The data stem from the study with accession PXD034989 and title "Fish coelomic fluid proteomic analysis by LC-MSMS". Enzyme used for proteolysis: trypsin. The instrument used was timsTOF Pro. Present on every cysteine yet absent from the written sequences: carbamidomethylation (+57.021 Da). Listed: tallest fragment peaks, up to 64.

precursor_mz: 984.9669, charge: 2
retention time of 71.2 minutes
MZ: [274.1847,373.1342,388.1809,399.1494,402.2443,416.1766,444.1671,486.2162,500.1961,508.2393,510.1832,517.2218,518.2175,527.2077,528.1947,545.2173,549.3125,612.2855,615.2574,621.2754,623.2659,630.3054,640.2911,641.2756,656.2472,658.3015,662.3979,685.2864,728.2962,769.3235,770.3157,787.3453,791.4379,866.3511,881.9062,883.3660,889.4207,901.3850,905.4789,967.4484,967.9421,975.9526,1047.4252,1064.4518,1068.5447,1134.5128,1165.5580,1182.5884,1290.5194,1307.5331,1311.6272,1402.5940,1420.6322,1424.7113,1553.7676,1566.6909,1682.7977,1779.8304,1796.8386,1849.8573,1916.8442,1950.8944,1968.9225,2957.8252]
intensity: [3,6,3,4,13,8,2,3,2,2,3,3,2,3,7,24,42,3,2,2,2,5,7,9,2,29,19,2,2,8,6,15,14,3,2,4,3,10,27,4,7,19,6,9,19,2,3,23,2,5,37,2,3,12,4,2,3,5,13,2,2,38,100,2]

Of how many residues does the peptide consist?
16 residues long.

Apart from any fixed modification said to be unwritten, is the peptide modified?
No, none to report.

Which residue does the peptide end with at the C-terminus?
It is arginine (R).

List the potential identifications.
TANEEIENYNEIFQVR
Reliability: 0.99

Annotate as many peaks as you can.
274.1847 y2
402.2443 y3
549.3125 y4
662.3979 y5
791.4379 y6
905.4789 y7
1068.5447 y8
1182.5884 y9
1311.6272 y10
1424.7113 y11
1553.7676 y12
1682.7977 y13
1796.8386 y14
416.1766 b4
545.2173 b5
658.3015 b6
787.3453 b7
901.3850 b8
1064.4518 b9
1307.5331 b11
1165.5580 y9-NH3
1849.8573 y15-H2O
399.1494 b4-NH3
527.2077 b5-H2O
528.1947 b5-NH3
640.2911 b6-H2O
641.2756 b6-NH3
770.3157 b7-NH3
1047.4252 b9-NH3
388.1809 a4
517.2218 a5
630.3054 a6
975.9526 precursor-H2O^2
1968.9225 precursor
373.1342 NEE internal
486.2162 NEEI internal

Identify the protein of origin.
Alpha-amylase (LOC109107245, A0A8C2FFN3, Cyprinus carpio), residues 194 to 209 (not unique: other genes encoding it, 3).

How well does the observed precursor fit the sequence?
Referenced to the computed m/z of 984.9685, the error is -1.6 ppm.

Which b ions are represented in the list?
b4, b5, b6, b7, b8, b9 and b11.